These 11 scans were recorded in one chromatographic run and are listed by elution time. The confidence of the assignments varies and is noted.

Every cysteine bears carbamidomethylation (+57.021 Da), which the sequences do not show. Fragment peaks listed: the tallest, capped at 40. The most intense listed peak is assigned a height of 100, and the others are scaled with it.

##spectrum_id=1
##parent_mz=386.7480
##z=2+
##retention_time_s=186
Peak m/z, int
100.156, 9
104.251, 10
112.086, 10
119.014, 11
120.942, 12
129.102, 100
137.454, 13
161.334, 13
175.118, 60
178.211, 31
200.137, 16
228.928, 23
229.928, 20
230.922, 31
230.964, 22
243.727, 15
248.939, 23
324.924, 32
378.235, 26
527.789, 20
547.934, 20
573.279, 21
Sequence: unassigned
Neutral mass: 771.481 Da

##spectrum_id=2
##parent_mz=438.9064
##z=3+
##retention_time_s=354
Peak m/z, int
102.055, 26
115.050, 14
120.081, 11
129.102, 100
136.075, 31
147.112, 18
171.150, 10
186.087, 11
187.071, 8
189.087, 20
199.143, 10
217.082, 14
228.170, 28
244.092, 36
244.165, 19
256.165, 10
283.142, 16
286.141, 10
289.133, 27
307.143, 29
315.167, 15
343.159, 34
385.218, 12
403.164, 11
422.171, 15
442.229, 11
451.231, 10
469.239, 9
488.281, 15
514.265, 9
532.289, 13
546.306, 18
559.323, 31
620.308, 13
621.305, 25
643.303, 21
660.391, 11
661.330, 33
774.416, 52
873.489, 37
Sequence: VGGEVVIECKPK 95%
Modified residues: only the fixed ones
Elemental formula: C57H99N15O18S
Neutral mass: 1313.697 Da
Residues whose order the peaks leave open: V1-E4, C9-K10
Fragment assignments: 147.11 (y(1)) | 244.17 (y(2)) | 532.29 (y(4)) | 661.33 (y(5)) | 774.42 (y(6)) | 873.49 (y(7)) | 343.16 (b(4)) | 442.23 (b(5)) | 129.10 (a(2)) | 315.17 (a(4)) | 244.09 (GGE internal) | 286.14 (GEV internal) | 403.16 (IEC internal) | 102.06 (immonium E)

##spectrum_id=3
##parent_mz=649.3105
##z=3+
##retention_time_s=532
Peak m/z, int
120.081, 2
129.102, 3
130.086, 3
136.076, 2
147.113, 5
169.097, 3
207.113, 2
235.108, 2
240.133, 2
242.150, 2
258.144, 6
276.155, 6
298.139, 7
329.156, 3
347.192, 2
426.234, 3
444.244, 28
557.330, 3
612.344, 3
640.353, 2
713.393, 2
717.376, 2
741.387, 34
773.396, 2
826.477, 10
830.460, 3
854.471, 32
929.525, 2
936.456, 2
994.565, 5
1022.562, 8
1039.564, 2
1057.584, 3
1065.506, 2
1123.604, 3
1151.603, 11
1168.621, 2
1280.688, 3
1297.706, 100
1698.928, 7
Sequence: none found
Neutral mass: 1944.910 Da

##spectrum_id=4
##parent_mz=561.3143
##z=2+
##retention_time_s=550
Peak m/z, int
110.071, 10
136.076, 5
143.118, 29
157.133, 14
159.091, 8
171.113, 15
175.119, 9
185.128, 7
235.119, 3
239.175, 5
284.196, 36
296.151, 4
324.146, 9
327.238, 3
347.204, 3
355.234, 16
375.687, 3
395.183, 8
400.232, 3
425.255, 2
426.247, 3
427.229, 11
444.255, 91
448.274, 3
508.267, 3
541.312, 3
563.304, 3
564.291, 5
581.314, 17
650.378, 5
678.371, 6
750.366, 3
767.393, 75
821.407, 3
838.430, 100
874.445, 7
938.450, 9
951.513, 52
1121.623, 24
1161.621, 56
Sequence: no confident match
Neutral mass: 1120.614 Da

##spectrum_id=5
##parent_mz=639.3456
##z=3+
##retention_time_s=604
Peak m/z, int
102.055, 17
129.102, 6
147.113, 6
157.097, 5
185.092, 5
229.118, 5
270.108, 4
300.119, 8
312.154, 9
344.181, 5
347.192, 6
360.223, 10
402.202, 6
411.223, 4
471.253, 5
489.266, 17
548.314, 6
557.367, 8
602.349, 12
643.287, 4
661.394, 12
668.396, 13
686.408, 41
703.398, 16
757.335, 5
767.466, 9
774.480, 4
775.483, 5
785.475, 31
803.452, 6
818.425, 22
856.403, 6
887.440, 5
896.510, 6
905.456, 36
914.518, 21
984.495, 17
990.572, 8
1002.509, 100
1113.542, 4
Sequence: none found
Neutral mass: 1915.015 Da

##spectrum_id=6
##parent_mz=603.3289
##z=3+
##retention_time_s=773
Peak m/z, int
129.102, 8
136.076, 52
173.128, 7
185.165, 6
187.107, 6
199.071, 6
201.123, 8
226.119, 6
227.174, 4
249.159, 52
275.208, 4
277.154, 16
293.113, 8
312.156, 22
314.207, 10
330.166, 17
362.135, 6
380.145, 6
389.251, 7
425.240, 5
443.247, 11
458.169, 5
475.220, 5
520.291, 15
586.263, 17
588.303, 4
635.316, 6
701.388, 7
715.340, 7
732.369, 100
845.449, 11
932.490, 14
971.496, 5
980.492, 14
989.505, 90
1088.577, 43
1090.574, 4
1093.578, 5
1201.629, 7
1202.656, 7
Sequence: none found
Neutral mass: 1806.965 Da

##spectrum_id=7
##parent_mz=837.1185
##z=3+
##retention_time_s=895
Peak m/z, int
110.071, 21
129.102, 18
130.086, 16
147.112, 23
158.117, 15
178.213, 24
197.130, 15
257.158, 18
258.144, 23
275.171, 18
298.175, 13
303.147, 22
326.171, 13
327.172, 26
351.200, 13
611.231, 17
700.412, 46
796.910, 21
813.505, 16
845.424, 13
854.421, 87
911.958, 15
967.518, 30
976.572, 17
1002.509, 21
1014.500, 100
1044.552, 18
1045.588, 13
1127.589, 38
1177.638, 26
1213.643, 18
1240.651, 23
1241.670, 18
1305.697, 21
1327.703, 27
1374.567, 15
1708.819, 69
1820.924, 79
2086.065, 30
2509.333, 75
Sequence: no peptide assigned
Neutral mass: 2508.334 Da

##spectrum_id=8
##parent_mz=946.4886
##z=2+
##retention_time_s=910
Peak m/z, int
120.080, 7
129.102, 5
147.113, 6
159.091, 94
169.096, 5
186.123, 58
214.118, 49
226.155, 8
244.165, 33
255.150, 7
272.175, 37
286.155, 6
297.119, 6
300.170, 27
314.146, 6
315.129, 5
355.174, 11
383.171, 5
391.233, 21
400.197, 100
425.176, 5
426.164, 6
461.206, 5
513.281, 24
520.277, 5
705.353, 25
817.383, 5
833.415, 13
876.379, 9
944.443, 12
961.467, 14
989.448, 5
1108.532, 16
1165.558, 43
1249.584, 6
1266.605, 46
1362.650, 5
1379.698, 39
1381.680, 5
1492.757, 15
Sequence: unknown
Neutral mass: 1890.963 Da

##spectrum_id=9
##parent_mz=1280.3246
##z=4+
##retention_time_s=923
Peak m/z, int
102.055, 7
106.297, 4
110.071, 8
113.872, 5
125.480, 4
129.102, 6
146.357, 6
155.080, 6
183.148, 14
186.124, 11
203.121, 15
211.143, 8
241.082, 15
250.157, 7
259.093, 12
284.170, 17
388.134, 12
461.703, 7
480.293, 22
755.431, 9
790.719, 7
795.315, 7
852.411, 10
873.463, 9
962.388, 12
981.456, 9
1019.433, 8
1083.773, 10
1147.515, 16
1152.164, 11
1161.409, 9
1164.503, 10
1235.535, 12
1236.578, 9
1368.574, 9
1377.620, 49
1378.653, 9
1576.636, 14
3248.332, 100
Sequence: unidentified
Neutral mass: 5117.269 Da

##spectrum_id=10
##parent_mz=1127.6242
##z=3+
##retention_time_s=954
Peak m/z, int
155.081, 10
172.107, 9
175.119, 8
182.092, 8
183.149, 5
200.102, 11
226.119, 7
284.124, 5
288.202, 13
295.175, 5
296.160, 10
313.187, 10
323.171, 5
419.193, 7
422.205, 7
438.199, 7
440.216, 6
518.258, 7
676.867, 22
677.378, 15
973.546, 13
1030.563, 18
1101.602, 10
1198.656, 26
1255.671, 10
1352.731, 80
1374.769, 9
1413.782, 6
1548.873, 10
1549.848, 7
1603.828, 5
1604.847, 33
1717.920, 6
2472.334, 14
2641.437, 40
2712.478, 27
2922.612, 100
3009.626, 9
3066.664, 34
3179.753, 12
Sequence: unknown
Neutral mass: 3379.851 Da

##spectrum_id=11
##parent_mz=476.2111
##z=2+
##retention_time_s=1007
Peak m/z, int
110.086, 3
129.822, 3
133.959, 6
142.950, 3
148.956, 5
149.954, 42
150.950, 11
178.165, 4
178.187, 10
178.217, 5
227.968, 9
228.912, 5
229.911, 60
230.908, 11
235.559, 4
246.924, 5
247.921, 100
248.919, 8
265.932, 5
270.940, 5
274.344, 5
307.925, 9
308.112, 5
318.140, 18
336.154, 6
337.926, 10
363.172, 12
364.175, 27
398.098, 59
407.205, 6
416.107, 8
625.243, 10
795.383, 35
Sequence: none found
Neutral mass: 950.408 Da

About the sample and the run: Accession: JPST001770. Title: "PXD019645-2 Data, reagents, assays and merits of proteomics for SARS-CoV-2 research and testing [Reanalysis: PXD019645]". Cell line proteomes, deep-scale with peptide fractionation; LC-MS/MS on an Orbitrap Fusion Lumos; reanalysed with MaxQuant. Digested with trypsin. The instrument was Orbitrap Fusion Lumos.